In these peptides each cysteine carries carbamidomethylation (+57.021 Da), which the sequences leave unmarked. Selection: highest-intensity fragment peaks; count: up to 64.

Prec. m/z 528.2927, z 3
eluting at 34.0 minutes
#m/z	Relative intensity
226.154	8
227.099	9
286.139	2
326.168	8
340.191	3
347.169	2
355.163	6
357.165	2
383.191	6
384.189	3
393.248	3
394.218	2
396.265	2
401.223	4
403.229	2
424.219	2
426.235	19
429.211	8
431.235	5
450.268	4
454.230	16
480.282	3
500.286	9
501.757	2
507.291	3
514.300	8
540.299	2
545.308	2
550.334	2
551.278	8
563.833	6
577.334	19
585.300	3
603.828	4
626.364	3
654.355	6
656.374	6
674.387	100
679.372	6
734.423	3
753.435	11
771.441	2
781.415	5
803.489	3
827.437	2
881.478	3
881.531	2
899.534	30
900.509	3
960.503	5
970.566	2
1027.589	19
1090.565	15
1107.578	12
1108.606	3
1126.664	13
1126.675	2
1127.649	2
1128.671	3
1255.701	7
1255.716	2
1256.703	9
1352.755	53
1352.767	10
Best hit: VMPEVGAPKPPSFVK (0.99)
Calculated monoisotopic mass: 1581.8589 Da | Intensity explained: 66% | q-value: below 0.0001 | Species: Caulobacter vibrioides | Precursor neutral mass: 1581.856 Da
Peaks accounted for:
- internal-PK, 226.154
- internal-EVG, 286.139
- internal-PEV, 326.168
- internal-PEVG, 383.191
- y3, 393.248
- internal-PPSF, 429.211
- y8^2, 450.268
- internal-PEVGA, 454.230
- y4, 480.282
- internal-PKPPS, 507.291
- y10^2, 514.300
- internal-PEVGAP, 551.278
- y11^2, 563.833
- y5, 577.334
- internal-PKPPSF, 654.355
- y6-H2O, 656.374
- y6, 674.387
- y8-H2O, 881.531
- y8, 899.534
- y9, 970.566
- y10, 1027.589
- y11, 1126.664
- y12, 1255.701
- y12+i, 1256.703
- y13, 1352.755

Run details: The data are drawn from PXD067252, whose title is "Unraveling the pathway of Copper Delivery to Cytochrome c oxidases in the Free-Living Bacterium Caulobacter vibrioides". This one is from Caulobacter vibrioides NA1000. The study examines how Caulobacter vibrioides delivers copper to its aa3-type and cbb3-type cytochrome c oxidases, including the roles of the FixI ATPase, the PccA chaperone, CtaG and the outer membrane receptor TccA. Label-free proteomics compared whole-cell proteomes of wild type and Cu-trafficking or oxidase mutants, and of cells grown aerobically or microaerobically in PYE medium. Sample details: strain: NA1000; material: whole cells. Enzyme: trypsin. Analysis was carried out on timsTOF Pro.